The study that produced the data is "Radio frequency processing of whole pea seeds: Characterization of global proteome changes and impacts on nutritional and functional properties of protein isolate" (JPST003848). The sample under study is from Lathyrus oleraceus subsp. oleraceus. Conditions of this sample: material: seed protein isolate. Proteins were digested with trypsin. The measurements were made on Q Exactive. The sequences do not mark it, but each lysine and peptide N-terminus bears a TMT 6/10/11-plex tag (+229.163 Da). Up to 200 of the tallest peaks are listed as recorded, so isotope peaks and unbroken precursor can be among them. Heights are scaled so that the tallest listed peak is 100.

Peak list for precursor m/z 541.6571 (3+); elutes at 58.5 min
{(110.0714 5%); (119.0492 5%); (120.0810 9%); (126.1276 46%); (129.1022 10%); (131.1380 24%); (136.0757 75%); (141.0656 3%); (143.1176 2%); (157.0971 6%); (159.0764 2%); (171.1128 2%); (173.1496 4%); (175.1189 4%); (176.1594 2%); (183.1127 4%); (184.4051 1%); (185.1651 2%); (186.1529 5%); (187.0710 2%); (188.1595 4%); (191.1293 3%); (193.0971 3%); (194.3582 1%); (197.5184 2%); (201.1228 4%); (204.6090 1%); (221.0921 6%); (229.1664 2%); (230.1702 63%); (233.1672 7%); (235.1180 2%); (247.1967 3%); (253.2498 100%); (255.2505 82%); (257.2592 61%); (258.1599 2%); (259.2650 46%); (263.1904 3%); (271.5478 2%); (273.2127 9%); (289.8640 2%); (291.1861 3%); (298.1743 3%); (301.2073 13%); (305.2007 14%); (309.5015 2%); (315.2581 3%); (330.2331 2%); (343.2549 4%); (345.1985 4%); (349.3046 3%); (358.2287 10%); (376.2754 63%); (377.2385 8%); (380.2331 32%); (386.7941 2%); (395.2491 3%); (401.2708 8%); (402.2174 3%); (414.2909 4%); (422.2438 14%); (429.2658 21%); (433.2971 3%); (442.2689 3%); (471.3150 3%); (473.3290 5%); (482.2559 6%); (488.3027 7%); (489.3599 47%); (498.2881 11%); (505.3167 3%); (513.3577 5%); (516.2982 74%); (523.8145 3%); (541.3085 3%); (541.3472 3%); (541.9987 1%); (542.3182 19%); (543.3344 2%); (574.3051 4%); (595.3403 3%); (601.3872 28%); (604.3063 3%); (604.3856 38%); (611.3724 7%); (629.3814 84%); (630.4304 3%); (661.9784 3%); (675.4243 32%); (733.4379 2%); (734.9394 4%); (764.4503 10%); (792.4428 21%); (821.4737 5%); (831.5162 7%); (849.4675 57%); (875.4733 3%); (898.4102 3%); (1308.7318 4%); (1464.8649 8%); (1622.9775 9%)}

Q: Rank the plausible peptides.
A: AGASLYGVADLK
Reliability: 99%

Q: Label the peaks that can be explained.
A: 629.3814 (b5) | 136.0757 (Y immonium) | 516.2982 (b4) | 230.1702 (cleaved tag) | 376.2754 (y1) | 849.4675 (b7) | 489.3599 (y2) | 126.1276 (tag reporter) | 604.3856 (y3) | 675.4243 (y4) | 601.3872 (a5) | 131.1380 (tag reporter) | 429.2658 (b3) | 792.4428 (b6) | 301.2073 (b1) | 498.2881 (b4-H2O) | 764.4503 (a6) | 358.2287 (b2) | 129.1022 (int GV-CO) | 273.2127 (a1) | 401.2708 (a3) | 831.5162 (y6) | 611.3724 (b5-H2O) | 488.3027 (a4) | 157.0971 (int GV) | 221.0921 (int YG) | 821.4737 (a7) | 183.1127 (int SL-H2O) | 201.1228 (int SL) | 141.0656 (int AS-H2O) | 193.0971 (int YG-CO) | 171.1128 (int VA) | 143.1176 (int VA-CO) | 159.0764 (int AS) | 330.2331 (a2) | 187.0710 (int AD)

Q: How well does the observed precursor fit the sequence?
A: With a calculated m/z of 541.6554, the error comes to +3.1 ppm.

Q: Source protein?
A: Peptidase S9 prolyl oligopeptidase catalytic domain-containing protein (KIW84_054972, A0A9D4WX24, Pisum sativum), residues 610 to 621.

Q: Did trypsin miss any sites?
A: None.